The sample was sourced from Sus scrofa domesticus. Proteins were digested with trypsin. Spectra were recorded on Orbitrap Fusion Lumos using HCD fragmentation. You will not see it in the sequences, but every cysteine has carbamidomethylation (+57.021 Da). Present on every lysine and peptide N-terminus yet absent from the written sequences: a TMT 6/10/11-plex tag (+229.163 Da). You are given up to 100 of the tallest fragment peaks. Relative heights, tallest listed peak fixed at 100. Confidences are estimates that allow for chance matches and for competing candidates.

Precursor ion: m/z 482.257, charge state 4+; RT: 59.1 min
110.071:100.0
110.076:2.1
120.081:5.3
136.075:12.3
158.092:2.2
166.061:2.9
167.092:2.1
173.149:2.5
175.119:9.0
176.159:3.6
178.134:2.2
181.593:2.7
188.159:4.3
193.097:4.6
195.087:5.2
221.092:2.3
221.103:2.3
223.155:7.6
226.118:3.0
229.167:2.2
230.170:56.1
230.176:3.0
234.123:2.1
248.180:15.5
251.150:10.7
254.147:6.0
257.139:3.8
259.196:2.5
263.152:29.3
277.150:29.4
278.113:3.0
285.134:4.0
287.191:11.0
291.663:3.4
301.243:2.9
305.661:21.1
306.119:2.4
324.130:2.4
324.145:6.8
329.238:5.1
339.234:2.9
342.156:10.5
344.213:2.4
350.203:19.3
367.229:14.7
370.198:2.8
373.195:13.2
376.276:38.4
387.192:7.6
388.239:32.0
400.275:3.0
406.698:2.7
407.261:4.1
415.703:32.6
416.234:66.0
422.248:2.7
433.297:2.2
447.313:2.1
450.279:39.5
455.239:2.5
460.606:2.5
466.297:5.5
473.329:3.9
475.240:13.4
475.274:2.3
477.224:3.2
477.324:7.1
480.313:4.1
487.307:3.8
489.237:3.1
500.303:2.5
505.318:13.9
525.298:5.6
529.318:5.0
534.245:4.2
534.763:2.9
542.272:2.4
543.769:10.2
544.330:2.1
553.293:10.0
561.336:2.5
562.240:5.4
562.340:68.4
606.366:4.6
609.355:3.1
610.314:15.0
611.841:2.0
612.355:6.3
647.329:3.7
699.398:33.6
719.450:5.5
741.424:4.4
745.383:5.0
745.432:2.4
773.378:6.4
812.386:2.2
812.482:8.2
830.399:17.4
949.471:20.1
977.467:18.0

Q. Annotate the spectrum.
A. 376.28: y1 +K, 505.32: y2 +E, 562.34: y3 +G, 699.40: y4 +H, 350.20: y4^2, 812.48: y5 +L, 475.27: y6^2 +H, 287.19: b1 +G, 416.23: b2 +E, 553.29: b3 +H, 277.15: b3^2, 610.31: b4 +G, 305.66: b4^2, 773.38: b5 +Y, 387.19: b5^2, 830.40: b6 +G, 415.70: b6^2, 977.47: b7 +F, 489.24: b7^2, 487.31: y2-H2O, 544.33: y3-H2O, 812.39: b6-H2O, 406.70: b6-H2O^2, 259.20: a1, 388.24: a2, 525.30: a3, 745.38: a5, 949.47: a7, 167.09: internal HG-CO, 193.10: internal GY-CO, 195.09: internal HG, 221.09: internal GY, 223.16: internal HL-CO, 251.15: internal HL, 257.14: internal FH-CO, 278.11: internal GYG, 285.13: internal FH, 306.12: internal EHG-H2O, 324.13: internal EHG, 342.16: internal GFH, 455.24: internal GFHL, 110.07: imm H, 120.08: imm F, 136.08: imm Y, 230.17: cleaved tag

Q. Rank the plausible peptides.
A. GEHGYGFHLHGEK
Posterior probability: 99%

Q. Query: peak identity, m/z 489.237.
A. The peak at m/z 489.237 is the ion b7^2, which here means the first 7 residues (GEHGYGF), charge 2+.

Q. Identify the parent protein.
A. Na(+)/H(+) exchange regulatory cofactor NHE-RF (A0A481BZK7), residues 17 to 29.

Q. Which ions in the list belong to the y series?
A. y1, y2, y3, y4, y5 and y6.